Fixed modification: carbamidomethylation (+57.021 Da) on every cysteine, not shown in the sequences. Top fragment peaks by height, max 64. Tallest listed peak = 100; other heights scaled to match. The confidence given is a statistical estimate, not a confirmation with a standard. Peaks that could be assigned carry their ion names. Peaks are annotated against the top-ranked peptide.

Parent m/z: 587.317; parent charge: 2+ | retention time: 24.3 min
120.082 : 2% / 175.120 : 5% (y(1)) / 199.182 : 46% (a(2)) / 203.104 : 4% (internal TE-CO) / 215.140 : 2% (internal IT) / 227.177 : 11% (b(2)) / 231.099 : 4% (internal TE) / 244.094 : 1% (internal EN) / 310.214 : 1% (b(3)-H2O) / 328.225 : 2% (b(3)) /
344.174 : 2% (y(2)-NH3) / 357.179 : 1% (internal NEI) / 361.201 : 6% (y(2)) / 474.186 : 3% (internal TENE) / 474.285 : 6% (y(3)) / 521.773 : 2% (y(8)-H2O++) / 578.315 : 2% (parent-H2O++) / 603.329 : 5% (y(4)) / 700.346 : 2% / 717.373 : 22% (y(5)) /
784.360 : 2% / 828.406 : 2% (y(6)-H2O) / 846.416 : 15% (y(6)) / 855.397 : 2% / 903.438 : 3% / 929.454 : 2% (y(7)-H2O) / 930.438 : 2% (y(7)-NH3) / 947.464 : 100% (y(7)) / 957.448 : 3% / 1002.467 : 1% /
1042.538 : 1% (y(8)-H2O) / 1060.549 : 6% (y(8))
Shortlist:
1. LITENEIWR (prob. 99%)
Modifications: none | Molecular formula: C53H84N14O16 | Calculated monoisotopic mass: 1172.6190 Da | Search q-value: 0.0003 | Protein's organism: Kuenenia stuttgartiensis | Measured neutral mass: 1172.619 Da | Residues whose order the peaks leave open: none

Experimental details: Organism of origin: Candidatus Kuenenia stuttgartensis. French press lysis, SEC (Superdex 200, 100 mM ammonium bicarbonate), GAPDH internal standard, DTT/IAA, trypsin digestion, C18 desalting, nano-LC-MS/MS on Orbitrap Fusion, 60 min gradient. Protein cleavage by trypsin. Acquired on Orbitrap Fusion with HCD.